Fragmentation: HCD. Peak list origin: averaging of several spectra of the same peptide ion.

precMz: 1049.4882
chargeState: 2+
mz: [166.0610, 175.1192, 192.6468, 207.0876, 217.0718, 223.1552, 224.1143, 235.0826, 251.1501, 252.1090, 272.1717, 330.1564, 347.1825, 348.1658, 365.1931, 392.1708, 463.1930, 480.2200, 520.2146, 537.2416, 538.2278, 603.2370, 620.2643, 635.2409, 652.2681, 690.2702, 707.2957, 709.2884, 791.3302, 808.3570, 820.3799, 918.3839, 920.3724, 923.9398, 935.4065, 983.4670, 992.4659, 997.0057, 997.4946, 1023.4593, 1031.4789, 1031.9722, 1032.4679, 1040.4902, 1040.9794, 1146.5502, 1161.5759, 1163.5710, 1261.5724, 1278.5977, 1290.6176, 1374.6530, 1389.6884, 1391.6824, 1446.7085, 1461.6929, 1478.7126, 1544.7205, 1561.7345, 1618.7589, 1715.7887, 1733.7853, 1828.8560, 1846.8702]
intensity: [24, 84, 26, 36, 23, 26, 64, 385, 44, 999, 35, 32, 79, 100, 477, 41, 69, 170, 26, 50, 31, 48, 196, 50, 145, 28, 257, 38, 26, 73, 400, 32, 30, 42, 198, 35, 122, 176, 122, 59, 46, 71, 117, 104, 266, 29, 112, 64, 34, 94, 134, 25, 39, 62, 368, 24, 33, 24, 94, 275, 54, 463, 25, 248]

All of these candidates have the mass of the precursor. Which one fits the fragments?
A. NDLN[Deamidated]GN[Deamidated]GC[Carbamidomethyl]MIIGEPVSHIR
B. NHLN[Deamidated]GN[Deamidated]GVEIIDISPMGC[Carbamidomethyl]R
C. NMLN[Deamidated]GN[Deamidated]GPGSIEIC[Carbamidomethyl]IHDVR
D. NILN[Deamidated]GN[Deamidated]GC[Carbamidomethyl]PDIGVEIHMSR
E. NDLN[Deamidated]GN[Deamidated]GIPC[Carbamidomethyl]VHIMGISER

B, namely NHLN[Deamidated]GN[Deamidated]GVEIIDISPMGC[Carbamidomethyl]R.

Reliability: 0.99
Ions assigned:
y1 175.1192
internal-HL-CO 223.1552
a2 224.1143
b2-NH3 235.0826
internal-HL 251.1501
b2 252.1090
b3-H2O 347.1825
b3-NH3 348.1658
b3 365.1931
y3 392.1708
b4-NH3 463.1930
b4 480.2200
b5-NH3 520.2146
b5 537.2416
y5-NH3 603.2370
y5 620.2643
b6-NH3 635.2409
b6 652.2681
y6-NH3 690.2702
y6 707.2957
b7 709.2884
b8-NH3 791.3302
b8 808.3570
y7 820.3799
y8-NH3 918.3839
b9-NH3 920.3724
y17++ 923.9398
y8 935.4065
y18-H2O++ 983.4670
y18++ 992.4659
b10-H2O 1032.4679
prec-H2O++ 1040.4902
prec-NH3++ 1040.9794
b11-NH3 1146.5502
y10 1161.5759
b11 1163.5710
b12-NH3 1261.5724
b12 1278.5977
y11 1290.6176
b13-NH3 1374.6530
y12 1389.6884
b13 1391.6824
y13 1446.7085
b14-NH3 1461.6929
b14 1478.7126
y14-NH3 1544.7205
y14 1561.7345
y15 1618.7589
y16 1733.7853
y17-H2O 1828.8560
y17 1846.8702